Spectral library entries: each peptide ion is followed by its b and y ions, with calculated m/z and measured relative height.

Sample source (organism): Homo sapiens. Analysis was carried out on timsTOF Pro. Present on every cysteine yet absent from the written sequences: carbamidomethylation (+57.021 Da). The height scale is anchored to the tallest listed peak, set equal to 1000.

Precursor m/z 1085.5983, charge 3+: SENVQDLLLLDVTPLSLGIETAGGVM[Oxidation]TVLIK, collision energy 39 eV
331.125 : 316 b3,
373.281 : 562 y3,
430.193 : 287 b4,
472.349 : 889 y4,
553.318 : 526 y11++,
558.252 : 801 b5,
573.397 : 170 y5,
673.279 : 661 b6,
674.381 : 550 y13++,
720.432 : 521 y6,
759.434 : 392 y15++,
786.363 : 1000 b7,
802.950 : 906 y16++,
819.501 : 409 y7,
876.522 : 357 y8,
899.447 : 532 b8,
908.018 : 760 y18++,
933.544 : 603 y9,
958.542 : 479 y19++,
1004.581 : 696 y10,
1012.531 : 438 b9,
1065.590 : 608 y21++,
1105.629 : 474 y11,
1122.132 : 228 y22++,
1125.615 : 842 b10,
1178.674 : 380 y23++,
1234.671 : 316 y12,
1347.755 : 140 y13,
1440.758 : 269 b13

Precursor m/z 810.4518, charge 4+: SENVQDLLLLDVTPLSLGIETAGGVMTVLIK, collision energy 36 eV
260.197 : 1000 y2,
331.125 : 775 b3,
373.281 : 906 y3,
430.193 : 754 b4,
430.767 : 476 y8++,
459.278 : 345 y9++,
558.252 : 461 b5,
573.397 : 382 y5,
673.279 : 267 b6,
694.895 : 502 y14++,
704.438 : 539 y6,
786.363 : 319 b7,
803.506 : 534 y7,
851.495 : 304 y17++,
860.527 : 377 y8,
899.447 : 979 b8,
900.021 : 456 y18++,
917.549 : 691 y9,
988.586 : 215 y10,
1012.531 : 393 b9,
1089.634 : 105 y11,
1125.615 : 293 b10,
1218.676 : 377 y12,
1240.642 : 398 b11,
1388.782 : 435 y14

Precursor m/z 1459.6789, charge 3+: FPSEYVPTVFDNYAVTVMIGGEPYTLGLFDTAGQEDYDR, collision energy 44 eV
332.160 : 591 b3,
568.236 : 284 y4,
697.279 : 460 y5,
723.335 : 1000 b6,
825.337 : 335 y6,
953.396 : 256 y8,
980.950 : 347 y17++,
1169.471 : 364 y10,
1374.147 : 375 y25++,
1429.623 : 199 y12

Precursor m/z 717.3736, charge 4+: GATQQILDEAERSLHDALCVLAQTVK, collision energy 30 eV
230.114 : 182 b3,
358.172 : 868 b4,
459.758 : 661 y8++,
475.287 : 604 y4,
486.231 : 669 b5,
546.325 : 1000 y5,
599.315 : 471 b6,
659.409 : 157 y6,
758.477 : 488 y7,
918.448 : 587 b17++,
918.508 : 413 y8,
1055.005 : 711 b19++,
1104.539 : 504 b20++,
1134.586 : 347 y20++